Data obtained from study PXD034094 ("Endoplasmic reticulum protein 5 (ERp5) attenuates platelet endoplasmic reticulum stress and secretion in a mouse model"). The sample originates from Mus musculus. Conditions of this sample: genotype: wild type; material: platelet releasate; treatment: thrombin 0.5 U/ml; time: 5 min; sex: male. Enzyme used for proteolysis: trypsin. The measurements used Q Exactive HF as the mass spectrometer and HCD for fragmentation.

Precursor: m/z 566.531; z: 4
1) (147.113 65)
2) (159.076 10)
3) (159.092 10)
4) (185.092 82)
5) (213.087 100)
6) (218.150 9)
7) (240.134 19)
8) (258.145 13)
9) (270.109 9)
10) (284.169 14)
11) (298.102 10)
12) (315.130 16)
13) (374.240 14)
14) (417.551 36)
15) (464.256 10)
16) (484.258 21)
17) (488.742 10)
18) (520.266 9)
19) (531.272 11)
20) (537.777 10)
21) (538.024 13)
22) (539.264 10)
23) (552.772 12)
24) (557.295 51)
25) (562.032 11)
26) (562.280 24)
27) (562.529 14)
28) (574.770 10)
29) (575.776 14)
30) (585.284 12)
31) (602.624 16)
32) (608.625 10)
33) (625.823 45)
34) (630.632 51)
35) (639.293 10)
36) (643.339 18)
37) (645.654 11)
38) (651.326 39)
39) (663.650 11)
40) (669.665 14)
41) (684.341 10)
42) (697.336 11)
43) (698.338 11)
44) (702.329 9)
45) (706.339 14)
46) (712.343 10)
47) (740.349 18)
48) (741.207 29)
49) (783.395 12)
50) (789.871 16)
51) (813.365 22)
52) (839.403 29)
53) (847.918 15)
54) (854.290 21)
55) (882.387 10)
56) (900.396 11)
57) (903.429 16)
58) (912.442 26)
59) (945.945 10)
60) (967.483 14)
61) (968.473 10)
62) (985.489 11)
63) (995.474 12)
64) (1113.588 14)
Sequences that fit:
#1 (+26)-DAVKEEDSLHWQRPGDVQK, 70%
#2 anything else, 30%
Ions assigned: 147.113: y1 | 159.092: immonium W | 185.092: a2 | 213.087: b2 | 258.145: y2-NH3 | 270.109: int(PGD) | 374.240: y3 | 417.551: y10+++ | 464.256: y8++ | 484.258: y12+++ | 531.272: y18++++ | 557.295: y9++ | 562.032: precursor-H2O++++ | 562.280: precursor-NH3++++ | 562.529: precursor-NH3++++ iso1 | 575.776: b10++ | 608.625: y15+++ | 625.823: y10++ | 630.632: b16+++ | 643.339: y6 | 651.326: y16+++ | 663.650: b17+++ | 698.338: b6 | 706.339: b18+++ | 783.395: y13++ | 813.365: b7 | 839.403: y14-NH3++ | 847.918: y14++ | 882.387: b8-H2O | 900.396: b8 | 903.429: y15-H2O++ | 912.442: y15++ | 967.483: y16-H2O++ | 995.474: b9-H2O | 1113.588: y9